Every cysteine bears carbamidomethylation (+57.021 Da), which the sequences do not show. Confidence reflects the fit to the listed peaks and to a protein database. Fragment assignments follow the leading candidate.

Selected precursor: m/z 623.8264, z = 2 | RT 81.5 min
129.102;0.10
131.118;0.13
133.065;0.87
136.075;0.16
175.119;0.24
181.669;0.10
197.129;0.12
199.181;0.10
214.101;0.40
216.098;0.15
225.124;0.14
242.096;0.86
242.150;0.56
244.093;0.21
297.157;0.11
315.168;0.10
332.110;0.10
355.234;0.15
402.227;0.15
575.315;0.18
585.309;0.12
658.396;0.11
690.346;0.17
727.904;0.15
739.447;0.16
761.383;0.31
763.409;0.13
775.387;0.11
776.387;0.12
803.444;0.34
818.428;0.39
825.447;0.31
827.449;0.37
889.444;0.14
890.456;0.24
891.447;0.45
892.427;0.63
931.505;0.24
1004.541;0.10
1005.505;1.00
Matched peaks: 175.119 (y1), 225.124 (b2-17), 242.150 (b2), 355.234 (b3), 575.315 (y5), 690.346 (y6), 761.383 (y7), 892.427 (y8), 1005.505 (y9)
Best match: LQLMADELTGR
Chance of being right: 0.99
Mods: none
Elemental formula: C52H91N15O18S
Precursor error: -0.4 ppm
Cleavages seen: 6 of 10
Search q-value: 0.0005
Protein: Possible segregation and condensation protein ScpB (scpB, I6XCB2)
Position in protein: 63-73
Precursor neutral mass: 1245.638 Da

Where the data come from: Species of origin: Mycobacterium tuberculosis H37Rv. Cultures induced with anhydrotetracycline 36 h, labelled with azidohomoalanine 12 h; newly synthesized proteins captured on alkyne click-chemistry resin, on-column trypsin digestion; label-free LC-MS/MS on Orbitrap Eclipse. Enzymatic digestion was performed using trypsin. Measurements were performed with Orbitrap Eclipse as the instrument.